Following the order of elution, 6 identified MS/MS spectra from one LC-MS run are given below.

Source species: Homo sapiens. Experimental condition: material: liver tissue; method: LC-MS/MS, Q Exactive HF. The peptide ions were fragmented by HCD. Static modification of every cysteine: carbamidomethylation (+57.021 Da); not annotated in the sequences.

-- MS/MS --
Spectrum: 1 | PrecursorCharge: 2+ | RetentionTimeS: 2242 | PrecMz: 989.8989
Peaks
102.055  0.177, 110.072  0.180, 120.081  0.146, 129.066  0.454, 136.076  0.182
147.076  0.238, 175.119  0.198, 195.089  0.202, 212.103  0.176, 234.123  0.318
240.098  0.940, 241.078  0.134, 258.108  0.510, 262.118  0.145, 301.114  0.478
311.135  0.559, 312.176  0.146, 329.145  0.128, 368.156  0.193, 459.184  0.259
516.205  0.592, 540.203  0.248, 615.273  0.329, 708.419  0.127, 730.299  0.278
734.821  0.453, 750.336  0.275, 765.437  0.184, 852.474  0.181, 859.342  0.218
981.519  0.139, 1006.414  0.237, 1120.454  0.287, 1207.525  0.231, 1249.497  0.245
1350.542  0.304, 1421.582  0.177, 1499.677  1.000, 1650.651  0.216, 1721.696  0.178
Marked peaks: 459.184 y(4) | 516.205 y(5) +G | 615.273 y(6) +V | 1006.414 y(9) +FED | 1350.542 y(12) +TEN | 1421.582 y(13) +A | 1650.651 y(16) +GGD | 1721.696 y(17) +A | 258.108 b(2) +EQ | 329.145 b(3) +A | 730.299 b(8) | 859.342 b(9) +E | 1120.454 b(11) +NF | 1249.497 b(12) +E | 240.098 b(2)-H2O | 311.135 b(3)-H2O | 368.156 b(4)-H2O | 540.203 b(6)-H2O | 102.055 a(1) | 129.066 internal-AG | 195.089 internal-GH | 234.123 internal-NF-CO | 262.118 internal-NF | 301.114 internal-AGGD | 110.072 imm. H | 120.081 imm. F
Best hit: EQAGGDATENFEDVGHSTD [99%]

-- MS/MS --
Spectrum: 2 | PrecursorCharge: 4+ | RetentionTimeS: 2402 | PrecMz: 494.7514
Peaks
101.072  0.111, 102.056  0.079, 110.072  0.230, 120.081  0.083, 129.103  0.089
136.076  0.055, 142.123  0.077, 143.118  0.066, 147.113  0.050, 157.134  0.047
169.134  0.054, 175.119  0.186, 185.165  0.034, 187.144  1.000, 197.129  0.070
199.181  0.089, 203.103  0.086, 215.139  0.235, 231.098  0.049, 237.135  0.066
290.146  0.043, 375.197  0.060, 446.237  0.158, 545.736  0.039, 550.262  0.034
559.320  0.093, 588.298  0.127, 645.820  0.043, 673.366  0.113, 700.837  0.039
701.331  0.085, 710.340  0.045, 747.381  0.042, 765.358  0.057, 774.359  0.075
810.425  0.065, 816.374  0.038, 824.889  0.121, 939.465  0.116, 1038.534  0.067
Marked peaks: 175.119 y(1) +R | 375.197 y(3) +AE | 446.237 y(4) +A | 559.320 y(5) +L | 673.366 y(6) +N | 810.425 y(7) +H | 939.465 y(8) +E | 1038.534 y(9) +V | 588.298 y(10)²⁺ +H | 645.820 y(11)²⁺ +D | 774.359 y(13)²⁺ +EQ | 824.889 y(14)²⁺ +T | 550.262 y(14)³⁺ | 215.139 b(2) +TL | 701.331 y(12)-NH3²⁺ | 765.358 y(13)-H2O²⁺ | 816.374 y(14)-NH3²⁺ | 197.129 b(2)-H2O | 187.144 a(2) | 203.103 internal-TE-CO | 231.098 internal-TE | 237.135 internal-HV | 101.072 imm. Q | 102.056 imm. E | 110.072 imm. H
Best hit: TLLTEQDHVEHNLAAER [99%]

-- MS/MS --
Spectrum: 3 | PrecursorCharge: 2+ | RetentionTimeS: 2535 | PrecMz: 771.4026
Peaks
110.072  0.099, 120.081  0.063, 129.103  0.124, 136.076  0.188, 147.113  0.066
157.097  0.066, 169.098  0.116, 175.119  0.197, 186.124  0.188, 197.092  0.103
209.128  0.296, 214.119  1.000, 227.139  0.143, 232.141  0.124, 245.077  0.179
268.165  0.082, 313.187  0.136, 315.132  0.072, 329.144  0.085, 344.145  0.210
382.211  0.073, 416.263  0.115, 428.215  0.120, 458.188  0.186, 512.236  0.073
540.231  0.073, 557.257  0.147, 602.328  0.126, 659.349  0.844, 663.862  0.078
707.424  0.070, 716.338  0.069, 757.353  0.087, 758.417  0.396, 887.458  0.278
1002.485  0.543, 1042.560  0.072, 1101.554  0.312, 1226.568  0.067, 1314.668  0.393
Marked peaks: 175.119 y(1) +R | 232.141 y(2) +G | 416.263 y(4) +AL | 602.328 y(6) +GE | 659.349 y(7) +G | 758.417 y(8) +V | 887.458 y(9) +E | 1002.485 y(10) +D | 1101.554 y(11) +V | 1314.668 y(13) +VN | 129.103 internal-VG-CO | 157.097 internal-VG | 186.124 internal-VN-CO | 214.119 internal-VN | 245.077 internal-DE | 313.187 internal-VNV | 315.132 internal-GGEA | 329.144 internal-NVD | 344.145 internal-VDE | 428.215 internal-VNVD | 458.188 internal-NVDE
Best hit: (ac)-GKVNVDEVGGEALGR [99%]

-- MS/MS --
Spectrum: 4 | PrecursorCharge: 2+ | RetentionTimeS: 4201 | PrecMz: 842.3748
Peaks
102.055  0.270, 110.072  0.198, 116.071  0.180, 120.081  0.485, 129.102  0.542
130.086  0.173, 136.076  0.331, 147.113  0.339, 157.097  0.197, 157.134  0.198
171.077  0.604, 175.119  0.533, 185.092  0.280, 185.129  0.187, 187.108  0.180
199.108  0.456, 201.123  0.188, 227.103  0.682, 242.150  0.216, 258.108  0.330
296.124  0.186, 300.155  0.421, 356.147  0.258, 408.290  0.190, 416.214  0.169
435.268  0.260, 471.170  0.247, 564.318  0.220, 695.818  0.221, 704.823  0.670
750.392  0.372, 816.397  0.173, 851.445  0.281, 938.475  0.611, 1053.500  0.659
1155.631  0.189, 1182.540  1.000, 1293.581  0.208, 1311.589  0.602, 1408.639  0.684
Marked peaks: 175.119 y(1) +R | 435.268 y(3) +FL | 564.318 y(4) +E | 750.392 y(5) +W | 851.445 y(6) +T | 938.475 y(7) +S | 1053.500 y(8) +D | 1182.540 y(9) +E | 1311.589 y(10) +E | 1408.639 y(11) +P | 704.823 y(11)²⁺ | 1293.581 y(10)-H2O | 695.818 y(11)-H2O²⁺ | 171.077 b(2)-H2O | 258.108 b(3)-H2O | 157.097 internal-SP-CO | 185.092 internal-SP | 199.108 internal-PE-CO | 227.103 internal-PE | 356.147 internal-PEE | 471.170 internal-PEED | 102.055 imm. E | 120.081 imm. F
Best hit: STSPEEDSTWEFLR [99%]

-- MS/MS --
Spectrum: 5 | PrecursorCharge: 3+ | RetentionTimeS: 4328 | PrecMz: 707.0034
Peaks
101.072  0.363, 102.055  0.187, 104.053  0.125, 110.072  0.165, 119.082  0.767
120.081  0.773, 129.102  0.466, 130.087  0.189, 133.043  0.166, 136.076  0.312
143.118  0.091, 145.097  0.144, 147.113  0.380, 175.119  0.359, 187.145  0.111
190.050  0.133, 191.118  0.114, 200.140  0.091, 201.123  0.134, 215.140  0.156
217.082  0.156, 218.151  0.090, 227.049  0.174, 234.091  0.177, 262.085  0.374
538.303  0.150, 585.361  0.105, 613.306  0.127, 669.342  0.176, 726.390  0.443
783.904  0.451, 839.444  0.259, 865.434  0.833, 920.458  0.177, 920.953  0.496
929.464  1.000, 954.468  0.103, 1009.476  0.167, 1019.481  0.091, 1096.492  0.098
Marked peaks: 175.119 y(1) +R | 538.303 y(4) +YVT | 669.342 y(5) +M | 839.444 y(7) +GL | 954.468 y(8) +D | 613.306 y(10)²⁺ +RD | 726.390 y(12)²⁺ +LL | 783.904 y(13)²⁺ +D | 865.434 y(14)²⁺ +Y | 929.464 y(15)²⁺ +Q | 1009.476 y(16)²⁺ +C | 262.085 b(2) +TC | 920.458 y(15)-H2O²⁺ | 920.953 y(15)-NH3²⁺ | 234.091 a(2) | 201.123 internal-VT | 101.072 imm. Q | 104.053 imm. M | 133.043 imm. C(cam) | 136.076 imm. Y
Best hit: TCQYDLLRDDGLMYVTR [99%]

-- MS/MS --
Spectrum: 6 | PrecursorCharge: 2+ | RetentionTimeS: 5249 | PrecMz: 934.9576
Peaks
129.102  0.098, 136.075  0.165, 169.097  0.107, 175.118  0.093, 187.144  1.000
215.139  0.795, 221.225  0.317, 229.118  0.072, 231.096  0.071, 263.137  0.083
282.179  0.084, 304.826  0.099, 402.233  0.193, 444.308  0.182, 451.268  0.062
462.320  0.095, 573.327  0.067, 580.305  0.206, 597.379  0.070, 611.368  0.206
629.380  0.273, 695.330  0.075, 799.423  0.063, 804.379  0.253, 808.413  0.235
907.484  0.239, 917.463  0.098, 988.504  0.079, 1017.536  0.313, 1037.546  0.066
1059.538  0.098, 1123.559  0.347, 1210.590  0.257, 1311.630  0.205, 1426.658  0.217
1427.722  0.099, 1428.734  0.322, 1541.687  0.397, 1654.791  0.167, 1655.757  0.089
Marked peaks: 175.118 y(1) +R | 451.268 y(3) +LY | 580.305 y(4) +E | 695.330 y(5) +D | 808.413 y(6) +L | 907.484 y(7) +V | 1123.559 y(9) +SE | 1210.590 y(10) +S | 1311.630 y(11) +T | 1426.658 y(12) +D | 1541.687 y(13) +D | 1654.791 y(14) +I | 215.139 b(2) +TL | 187.144 a(2) | 229.118 internal-ID | 136.075 imm. Y
Best hit: TLIDDTSSEVLDELYR [99%]